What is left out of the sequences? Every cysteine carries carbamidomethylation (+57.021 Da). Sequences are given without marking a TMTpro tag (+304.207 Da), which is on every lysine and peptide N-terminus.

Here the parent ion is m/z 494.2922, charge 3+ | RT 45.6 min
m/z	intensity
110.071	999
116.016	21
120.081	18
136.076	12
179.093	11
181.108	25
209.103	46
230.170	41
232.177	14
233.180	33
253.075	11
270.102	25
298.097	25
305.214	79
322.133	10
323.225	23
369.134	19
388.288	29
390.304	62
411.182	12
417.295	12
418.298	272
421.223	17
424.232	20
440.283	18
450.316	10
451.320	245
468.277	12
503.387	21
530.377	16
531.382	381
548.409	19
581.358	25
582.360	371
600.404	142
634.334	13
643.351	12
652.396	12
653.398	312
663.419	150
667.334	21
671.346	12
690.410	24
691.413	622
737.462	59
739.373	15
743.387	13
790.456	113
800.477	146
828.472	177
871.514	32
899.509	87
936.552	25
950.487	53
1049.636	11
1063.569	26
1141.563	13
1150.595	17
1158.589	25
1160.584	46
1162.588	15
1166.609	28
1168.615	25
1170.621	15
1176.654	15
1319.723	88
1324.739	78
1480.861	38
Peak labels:
- y1 +K, 451.320
- y2 +M, 582.360
- y3 +A, 653.398
- y4 +H, 790.456
- y5 +C, 950.487
- y6 +L, 1063.569
- b1 +L, 418.298
- b2 +L, 531.382
- b3 +C, 691.413
- b4 +H, 828.472
- b5 +A, 899.509
- a1, 390.304
- a2, 503.387
- a3, 663.419
- a4, 800.477
- a5, 871.514
- precursor, 1480.861
- internal HA-CO, 181.108
- internal HA, 209.103
- internal CH-CO, 270.102
- internal CH, 298.097
- internal CHA, 369.134
- internal LCH, 411.182
- immonium H, 110.071
- tag ion, 305.214
Sequence: LLCHAMK [near certain]
Mods: only the fixed ones
Formula: C53[13C]14H115N13[15N]4O15S2
Bond coverage: 6 of 6
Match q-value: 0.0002
Order not shown by the fragments: none

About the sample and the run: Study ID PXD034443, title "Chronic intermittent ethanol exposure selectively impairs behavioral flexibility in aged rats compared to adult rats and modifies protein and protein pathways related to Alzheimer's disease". Biological source: Rattus norvegicus. Recorded for this sample: material: hippocampus; time: aged (70 weeks old at start); tmt mix: ethanol gavage and water gavage rats; fraction: 20. Enzymatic digestion was performed using trypsin. MS used: Q Exactive HF.